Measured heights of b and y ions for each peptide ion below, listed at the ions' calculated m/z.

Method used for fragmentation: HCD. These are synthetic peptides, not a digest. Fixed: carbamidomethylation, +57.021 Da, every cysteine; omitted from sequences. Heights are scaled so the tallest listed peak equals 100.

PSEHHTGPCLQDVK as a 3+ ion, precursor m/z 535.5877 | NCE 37
> 147.113	86 y1
> 185.092	17 b2
> 246.181	100 y2
> 294.630	5 b5++
> 314.135	12 b3
> 361.208	17 y3
> 373.664	9 b7++
> 422.191	9 b8++
> 430.221	14 y7++
> 451.194	24 b4
> 489.267	17 y4
> 502.206	48 b9++
> 558.748	11 b10++
> 577.785	10 y10++
> 588.253	17 b5
> 602.351	16 y5
> 622.777	11 b11++
> 646.314	5 y11++
> 680.291	5 b12++
> 689.300	4 b6
> 746.322	18 b7
> 754.352	19 y13++
> 762.381	15 y6
> 859.434	22 y7
> 916.456	39 y8
> 1003.405	9 b9
> 1017.503	31 y9
> 1154.562	16 y10

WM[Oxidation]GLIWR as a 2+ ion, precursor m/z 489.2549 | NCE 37
> 175.119	54 y1
> 334.122	5 b2
> 361.198	19 y2
> 474.282	21 y3
> 587.366	13 y4
> 644.388	100 y5
> 791.423	19 y6

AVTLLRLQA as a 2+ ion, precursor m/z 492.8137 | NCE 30
> 171.113	37 b2
> 218.114	3 y2
> 272.160	15 b3
> 331.198	1 y3
> 385.245	2 b4
> 407.761	2 y7++
> 448.290	7 b8++
> 487.299	14 y4
> 600.383	58 y5
> 654.430	6 b6
> 713.467	30 y6
> 767.514	4 b7
> 814.515	100 y7
> 895.572	2 b8
> 913.583	1 y8

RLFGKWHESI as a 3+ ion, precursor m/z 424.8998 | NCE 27
> 110.071	11 immonium H
> 132.102	27 y1
> 219.134	27 y2
> 270.192	17 b2
> 301.692	1 b5++
> 348.177	1 y3
> 394.732	3 b6++
> 400.208	2 y6++
> 417.261	14 b3
> 428.719	2 y7++
> 463.261	100 b7++
> 474.282	32 b4
> 485.235	7 y4
> 527.783	51 b8++
> 571.299	72 b9++
> 602.377	10 b5
> 671.315	10 y5
> 788.457	4 b6
> 856.431	3 y7
> 925.516	1 b7

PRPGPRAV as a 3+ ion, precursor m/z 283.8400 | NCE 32
> 118.086	6 y1
> 127.584	6 b2++
> 189.123	4 y2
> 204.621	7 b4++
> 221.642	5 y4++
> 253.148	2 b5++
> 254.161	91 b2
> 298.679	11 y6++
> 331.198	17 b6++
> 345.224	24 y3
> 376.730	31 y7++
> 408.235	25 b4
> 442.277	50 y4
> 499.299	100 y5
> 505.288	2 b5
> 596.352	38 y6

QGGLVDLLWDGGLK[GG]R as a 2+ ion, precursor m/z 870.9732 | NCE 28
> 175.119	20 y1
> 243.109	8 b3
> 356.193	20 b4
> 455.261	8 b5
> 587.362	9 y4
> 644.384	32 y5
> 683.372	9 b7
> 759.411	39 y6
> 778.433	9 y13++
> 796.456	11 b8
> 945.490	100 y7
> 982.536	7 b9
> 1058.574	57 y8
> 1171.658	25 y9
> 1286.685	45 y10
> 1385.754	19 y11